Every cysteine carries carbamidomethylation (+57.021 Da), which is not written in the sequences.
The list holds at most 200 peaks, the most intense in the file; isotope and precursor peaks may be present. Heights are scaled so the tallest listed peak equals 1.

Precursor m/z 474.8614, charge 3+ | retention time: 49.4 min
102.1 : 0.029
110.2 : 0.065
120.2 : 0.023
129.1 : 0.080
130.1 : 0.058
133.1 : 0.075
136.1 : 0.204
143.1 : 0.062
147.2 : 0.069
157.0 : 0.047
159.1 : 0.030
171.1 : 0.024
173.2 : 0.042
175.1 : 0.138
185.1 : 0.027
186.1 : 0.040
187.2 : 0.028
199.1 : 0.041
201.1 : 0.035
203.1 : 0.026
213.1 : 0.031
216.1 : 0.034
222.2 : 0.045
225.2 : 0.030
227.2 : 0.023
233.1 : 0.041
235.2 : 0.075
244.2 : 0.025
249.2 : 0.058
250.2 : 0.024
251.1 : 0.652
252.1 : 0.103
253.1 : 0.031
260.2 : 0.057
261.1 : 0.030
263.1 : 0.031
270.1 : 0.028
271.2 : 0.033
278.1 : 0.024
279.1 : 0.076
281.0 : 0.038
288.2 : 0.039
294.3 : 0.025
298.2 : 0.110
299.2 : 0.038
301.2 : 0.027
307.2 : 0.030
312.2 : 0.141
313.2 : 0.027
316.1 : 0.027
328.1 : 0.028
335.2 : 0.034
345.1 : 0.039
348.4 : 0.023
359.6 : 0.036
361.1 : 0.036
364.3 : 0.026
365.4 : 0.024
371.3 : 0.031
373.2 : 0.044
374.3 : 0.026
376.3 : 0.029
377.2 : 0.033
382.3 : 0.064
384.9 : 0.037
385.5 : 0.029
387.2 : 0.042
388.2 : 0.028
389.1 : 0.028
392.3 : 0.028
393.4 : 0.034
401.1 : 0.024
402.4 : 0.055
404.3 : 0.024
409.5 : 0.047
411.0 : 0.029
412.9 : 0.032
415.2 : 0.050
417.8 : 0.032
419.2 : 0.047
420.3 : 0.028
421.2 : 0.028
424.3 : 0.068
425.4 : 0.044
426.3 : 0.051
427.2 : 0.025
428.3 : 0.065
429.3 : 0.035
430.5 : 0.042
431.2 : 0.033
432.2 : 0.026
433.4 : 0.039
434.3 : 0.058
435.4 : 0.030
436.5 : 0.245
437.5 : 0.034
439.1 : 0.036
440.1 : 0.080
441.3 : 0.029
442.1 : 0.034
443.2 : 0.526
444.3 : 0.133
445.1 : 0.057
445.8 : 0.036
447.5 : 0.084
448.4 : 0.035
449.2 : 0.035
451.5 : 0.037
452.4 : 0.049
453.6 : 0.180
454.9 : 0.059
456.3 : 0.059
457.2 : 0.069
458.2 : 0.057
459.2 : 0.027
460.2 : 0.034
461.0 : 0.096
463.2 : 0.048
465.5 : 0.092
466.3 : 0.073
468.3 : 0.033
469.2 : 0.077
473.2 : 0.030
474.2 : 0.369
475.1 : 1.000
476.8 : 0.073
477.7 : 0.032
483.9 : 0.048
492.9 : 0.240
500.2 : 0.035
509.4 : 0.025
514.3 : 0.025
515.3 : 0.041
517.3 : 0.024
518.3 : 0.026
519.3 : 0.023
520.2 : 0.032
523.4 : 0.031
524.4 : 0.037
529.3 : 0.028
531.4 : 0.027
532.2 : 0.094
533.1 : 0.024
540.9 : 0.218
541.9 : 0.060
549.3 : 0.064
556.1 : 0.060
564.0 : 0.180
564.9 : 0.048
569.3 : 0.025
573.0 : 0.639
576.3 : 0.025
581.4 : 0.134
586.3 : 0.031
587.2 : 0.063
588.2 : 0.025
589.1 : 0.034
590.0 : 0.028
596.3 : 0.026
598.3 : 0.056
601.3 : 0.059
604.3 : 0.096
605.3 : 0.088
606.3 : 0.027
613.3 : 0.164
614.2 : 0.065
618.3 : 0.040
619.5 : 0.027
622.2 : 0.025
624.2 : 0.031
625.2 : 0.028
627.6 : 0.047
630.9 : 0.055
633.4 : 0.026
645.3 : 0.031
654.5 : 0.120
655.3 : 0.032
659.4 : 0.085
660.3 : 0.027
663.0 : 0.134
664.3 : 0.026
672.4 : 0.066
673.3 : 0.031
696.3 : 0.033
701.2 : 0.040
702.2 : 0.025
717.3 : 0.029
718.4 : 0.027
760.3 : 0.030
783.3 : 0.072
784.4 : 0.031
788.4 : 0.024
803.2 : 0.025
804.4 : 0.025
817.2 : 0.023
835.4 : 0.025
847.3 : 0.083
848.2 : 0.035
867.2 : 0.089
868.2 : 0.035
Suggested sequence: DYCHSM[Oxidation]GIMHR, 99%
PTMs: oxidation on M6; Chemical formula: C57H87N19O18S3; Error: -1.0 ppm; Intensity explained: 29%; Cleavages seen: 10 of 10; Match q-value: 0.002; From protein: Casein kinase II subunit alpha (Csnk2a1, Q60737); Cleavage: one end was not made by the enzyme; Residues the ladder does not order: none
Fragment assignments:
110.2: imm(H)
136.1: imm(Y)
175.1: y(1)
251.1: a(2)
279.1: b(2)
312.2: y(2)
424.3: y(7)²⁺
434.3: b(7)²⁺
436.5: y(10)³⁺
443.2: y(3)
444.3: y(3) isotope
469.2: precursor-H2O³⁺
492.9: y(8)²⁺
573.0: y(9)²⁺
613.3: y(5)
614.2: y(5) isotope
654.5: y(10)²⁺
760.3: y(6)
867.2: b(7)
868.2: b(7) isotope

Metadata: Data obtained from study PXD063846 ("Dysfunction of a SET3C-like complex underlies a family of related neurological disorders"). In terms of species, the sample is from Mus musculus. Peptides were produced with trypsin as the protease. Tandem mass spectra were obtained by HCD. The fragment scans are low resolution (about ±0.5 m/z).